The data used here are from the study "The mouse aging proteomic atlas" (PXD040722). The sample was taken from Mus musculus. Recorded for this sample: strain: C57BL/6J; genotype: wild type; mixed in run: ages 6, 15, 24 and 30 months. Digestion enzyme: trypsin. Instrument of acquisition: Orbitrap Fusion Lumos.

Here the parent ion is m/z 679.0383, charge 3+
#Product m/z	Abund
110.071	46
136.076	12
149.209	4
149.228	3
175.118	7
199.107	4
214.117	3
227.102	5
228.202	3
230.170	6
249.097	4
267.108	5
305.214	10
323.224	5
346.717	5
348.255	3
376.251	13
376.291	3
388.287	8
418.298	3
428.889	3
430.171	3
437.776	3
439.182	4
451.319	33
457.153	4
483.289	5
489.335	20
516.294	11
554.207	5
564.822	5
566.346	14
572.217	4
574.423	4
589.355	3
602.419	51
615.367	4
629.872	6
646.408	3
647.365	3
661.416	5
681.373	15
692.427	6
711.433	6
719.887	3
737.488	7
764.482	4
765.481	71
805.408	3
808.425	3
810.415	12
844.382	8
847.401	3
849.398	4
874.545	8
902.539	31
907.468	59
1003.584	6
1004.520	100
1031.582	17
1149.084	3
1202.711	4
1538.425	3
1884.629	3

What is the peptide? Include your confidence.
1. (tmtpro)-ALLYHEPPEDDK(tmtpro), confident

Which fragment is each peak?
mz,ion
110.071,imm(H)
136.076,imm(Y)
199.107,EP-CO internal
227.102,EP internal
249.097,HE-H2O internal
267.108,HE internal
305.214,tag ion
348.255,a1
376.251,b1
430.171,YHE internal
439.182,PPED internal
451.319,y1
457.153,PEDD internal
489.335,b2
516.294,b6(2+)
554.207,PPEDD internal
564.822,b7(2+)
566.346,y2
574.423,a3
602.419,b3
681.373,y3
737.488,a4
765.481,b4
810.415,y4
874.545,a5
902.539,b5
907.468,y5
1003.584,a6
1004.520,y6
1031.582,b6